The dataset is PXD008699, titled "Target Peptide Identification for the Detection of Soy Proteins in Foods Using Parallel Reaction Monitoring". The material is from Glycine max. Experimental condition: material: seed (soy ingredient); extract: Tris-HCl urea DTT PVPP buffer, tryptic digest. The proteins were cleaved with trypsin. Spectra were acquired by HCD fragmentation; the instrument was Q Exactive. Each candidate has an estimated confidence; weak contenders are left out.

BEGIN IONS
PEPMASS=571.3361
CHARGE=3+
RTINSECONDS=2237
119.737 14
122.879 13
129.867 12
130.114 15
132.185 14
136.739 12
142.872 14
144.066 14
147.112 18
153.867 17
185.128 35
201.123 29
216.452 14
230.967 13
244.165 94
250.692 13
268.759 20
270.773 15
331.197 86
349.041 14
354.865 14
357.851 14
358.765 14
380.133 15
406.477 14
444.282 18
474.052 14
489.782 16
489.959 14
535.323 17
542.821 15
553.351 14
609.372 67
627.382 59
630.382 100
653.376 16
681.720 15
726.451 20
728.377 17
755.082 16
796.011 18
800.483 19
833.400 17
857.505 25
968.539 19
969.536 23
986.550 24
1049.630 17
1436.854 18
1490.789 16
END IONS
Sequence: (cam)-KQIVTVEGGLSVISPK
Chance of being right: 0.55
Not ruled out: K(cam)QIVTVEGGLSVISPK (prob. 0.15); something else (prob. 0.30)
These differ only in where the modification sits.
Assigned peaks, assuming the first: 147.11 -> y1; 201.12 -> int(VT); 244.17 -> y2; 331.20 -> y3; 444.28 -> y4; 609.37 -> b5-H2O; 627.38 -> b5; 630.38 -> y6; 726.45 -> b6; 800.48 -> y8; 857.51 -> y9; 968.54 -> y10-H2O; 969.54 -> b9; 986.55 -> y10